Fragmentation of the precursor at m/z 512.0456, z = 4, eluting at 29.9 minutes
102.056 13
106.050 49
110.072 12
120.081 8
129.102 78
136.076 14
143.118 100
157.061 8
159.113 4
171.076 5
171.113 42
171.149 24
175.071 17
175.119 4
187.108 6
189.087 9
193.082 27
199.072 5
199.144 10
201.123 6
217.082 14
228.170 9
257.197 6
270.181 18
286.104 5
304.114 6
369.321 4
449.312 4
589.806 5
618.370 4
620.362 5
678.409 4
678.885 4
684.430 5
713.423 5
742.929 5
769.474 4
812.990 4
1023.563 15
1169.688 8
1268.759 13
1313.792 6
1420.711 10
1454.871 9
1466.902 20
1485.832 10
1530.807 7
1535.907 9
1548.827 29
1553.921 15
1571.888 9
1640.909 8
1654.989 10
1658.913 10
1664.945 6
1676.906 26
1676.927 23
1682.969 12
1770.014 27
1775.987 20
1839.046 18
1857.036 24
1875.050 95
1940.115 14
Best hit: AVVVKKIETRDGKLVSESS
Probability correct: 0.98
Formula: C88H157N25O30 | Precursor mass error: +0.2 ppm | Share of listed intensity explained: 60% | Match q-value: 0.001 | Protein: Keratin, type II cytoskeletal 8 (Krt8, P11679) | Position in protein: 467-485 | Taxon: Mus musculus | Neutral mass: 2044.153 Da
Ion assignments: 102.056 (imm(E)) | 106.050 (y1+) | 143.118 (a2+) | 159.113 (int VS-CO) | 171.113 (b2+) | 171.149 (int VV-CO) | 175.071 (y2-H2O+) | 187.108 (int VS) | 189.087 (int SE-CO) | 193.082 (y2+) | 199.072 (int SE-H2O) | 199.144 (int VV) | 217.082 (int SE) | 228.170 (int VK) | 257.197 (int KK) | 270.181 (b3+) | 304.114 (y3-H2O+) | 589.806 (y11++) | 618.370 (b17+++) | 769.474 (b14++) | 1420.711 (y13+) | 1530.807 (y14-H2O+) | 1548.827 (y14+) | 1658.913 (y15-H2O+) | 1676.927 (y15+) | 1775.987 (y16+) | 1857.036 (y17-H2O+) | 1875.050 (y17+) | 1940.115 (b18+)

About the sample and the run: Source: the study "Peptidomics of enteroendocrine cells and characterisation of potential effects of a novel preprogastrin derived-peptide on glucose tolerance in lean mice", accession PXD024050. The sample material stems from Mus musculus. The peptides went into the measurement without being digested by a protease. The instrument used was Q Exactive.